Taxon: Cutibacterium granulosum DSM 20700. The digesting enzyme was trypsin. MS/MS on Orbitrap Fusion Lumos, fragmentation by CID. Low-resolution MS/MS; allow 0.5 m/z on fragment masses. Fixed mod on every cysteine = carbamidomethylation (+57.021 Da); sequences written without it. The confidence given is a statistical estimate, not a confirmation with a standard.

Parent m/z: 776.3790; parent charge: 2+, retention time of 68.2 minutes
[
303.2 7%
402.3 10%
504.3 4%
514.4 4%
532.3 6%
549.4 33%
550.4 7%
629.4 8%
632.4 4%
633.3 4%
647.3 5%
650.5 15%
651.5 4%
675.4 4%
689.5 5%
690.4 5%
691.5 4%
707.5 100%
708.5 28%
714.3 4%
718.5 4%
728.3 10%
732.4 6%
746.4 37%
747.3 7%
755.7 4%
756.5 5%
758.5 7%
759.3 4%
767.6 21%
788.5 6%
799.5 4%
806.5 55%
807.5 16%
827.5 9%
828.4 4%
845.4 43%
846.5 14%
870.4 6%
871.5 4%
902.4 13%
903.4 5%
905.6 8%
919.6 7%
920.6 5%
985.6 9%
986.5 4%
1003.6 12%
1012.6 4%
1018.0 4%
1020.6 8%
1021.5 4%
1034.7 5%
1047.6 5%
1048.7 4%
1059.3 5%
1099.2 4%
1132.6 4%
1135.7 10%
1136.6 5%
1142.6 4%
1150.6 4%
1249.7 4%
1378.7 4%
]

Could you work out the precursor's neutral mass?
From (m/z − 1.00728) × 2 we get 1550.743 Da.

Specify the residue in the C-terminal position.
That is arginine (R).

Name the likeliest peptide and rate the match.
GIDMDDVVGTFVQR (almost certain, 99%)

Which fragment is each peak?
y2 (303.2); y3 (402.3); a5 (504.3); b5-H2O (514.4); b5 (532.3); y4 (549.4); y4 13C (550.4); b6-H2O (629.4); y5-H2O (632.4); b6 (647.3); y5 (650.5); y5 13C (651.5); y6 (707.5); y6 13C (708.5); b7-H2O (728.3); b7 (746.4); b7 13C (747.3); precursor-H2O^2+ (767.6); y7-H2O (788.5); y7 (806.5); y7 13C (807.5); b8-H2O (827.5); b8-H2O 13C (828.4); b8 (845.4); b8 13C (846.5); b9 (902.4); b9 13C (903.4); y8 (905.6); b10-H2O (985.6); b10-H2O 13C (986.5); b10 or y9-NH3 (1003.6); y9 (1020.6); y9 13C (1021.5); b11-H2O (1132.6); y10 (1135.7); y10 13C (1136.6); b11 (1150.6)

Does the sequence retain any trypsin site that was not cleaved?
Missed sites: 0.

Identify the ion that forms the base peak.
m/z 707.5 is identified as y6, representing the last 6 residues (GTFVQR), charge 1+.

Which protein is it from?
LUD domain-containing protein (H641_03862, U1FD92), residues 40 to 53; number of other genes with the same peptide: 1.

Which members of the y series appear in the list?
y2, y3, y4, y5, y6, y7, y8, y9 and y10.